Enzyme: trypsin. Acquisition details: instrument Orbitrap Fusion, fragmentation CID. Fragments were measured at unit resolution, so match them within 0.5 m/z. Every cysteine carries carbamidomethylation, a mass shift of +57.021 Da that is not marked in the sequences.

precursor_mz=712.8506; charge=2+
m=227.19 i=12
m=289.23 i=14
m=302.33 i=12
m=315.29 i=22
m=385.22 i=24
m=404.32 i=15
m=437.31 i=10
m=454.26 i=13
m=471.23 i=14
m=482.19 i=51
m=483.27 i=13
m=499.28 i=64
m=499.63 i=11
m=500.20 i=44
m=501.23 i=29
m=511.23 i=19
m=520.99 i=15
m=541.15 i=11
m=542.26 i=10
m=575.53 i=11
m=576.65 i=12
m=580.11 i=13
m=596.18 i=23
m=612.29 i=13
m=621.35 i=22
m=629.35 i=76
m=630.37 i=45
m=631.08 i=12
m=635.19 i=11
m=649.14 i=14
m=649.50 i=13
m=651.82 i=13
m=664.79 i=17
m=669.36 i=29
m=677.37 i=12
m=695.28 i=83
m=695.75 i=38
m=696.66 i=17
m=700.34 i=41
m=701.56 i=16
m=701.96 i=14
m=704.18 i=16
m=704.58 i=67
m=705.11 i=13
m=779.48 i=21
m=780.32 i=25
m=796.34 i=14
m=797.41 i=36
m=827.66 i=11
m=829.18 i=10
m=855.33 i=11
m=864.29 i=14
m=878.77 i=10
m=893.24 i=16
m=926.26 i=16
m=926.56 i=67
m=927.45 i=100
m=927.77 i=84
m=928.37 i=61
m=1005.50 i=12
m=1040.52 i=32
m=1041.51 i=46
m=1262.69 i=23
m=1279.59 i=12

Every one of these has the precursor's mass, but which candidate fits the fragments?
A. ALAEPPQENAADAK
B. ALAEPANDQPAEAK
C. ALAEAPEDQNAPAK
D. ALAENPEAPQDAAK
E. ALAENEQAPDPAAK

Best fit: D

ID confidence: firm
Peak labels: y3 at 289.23, b4 at 385.22, y4 at 404.32, a5 at 471.23, b5-NH3 at 482.19, b5-NH3 13C at 483.27, b5 at 499.28, y10²⁺ at 520.99, b6 at 596.18, y6-NH3 at 612.29, y6 at 629.35, y13²⁺ at 677.37, y7 at 700.34, b8 at 796.34, y9 at 926.56, y10 at 1040.52